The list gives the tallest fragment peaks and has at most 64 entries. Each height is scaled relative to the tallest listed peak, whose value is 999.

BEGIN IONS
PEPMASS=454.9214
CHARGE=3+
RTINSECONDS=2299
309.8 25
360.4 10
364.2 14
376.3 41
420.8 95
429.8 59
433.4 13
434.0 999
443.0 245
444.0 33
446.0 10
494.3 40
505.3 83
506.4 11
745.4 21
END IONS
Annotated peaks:
376.3	y1 +K[TMT6plex]
505.3	y2 +E
309.8	y3++ +I
745.4	b4
420.8	b5-H2O++
506.4	y2 iso1
Possible sequences:
  [TMT6plex]-EEEQIEK[TMT6plex] - 90%
Formula: C53[13C]8H101N11[15N]2O21 | Calculated mass: 1361.7444 Da | Error: -1.5 ppm | Bonds covered: 3 of 6 | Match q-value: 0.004 | Protein match: Microtubule-associated protein 2 (MAP2, P11137) | Species: Homo sapiens | Precursor neutral mass: 1361.742 Da

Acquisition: The sample originates from Homo sapiens. Sample conditions: fraction: 5. The enzyme used for digestion was trypsin. Mass spectrometer: Orbitrap Fusion Lumos. Fragmentation method: CID. Fragment masses are of low resolution, good to about 0.5 m/z.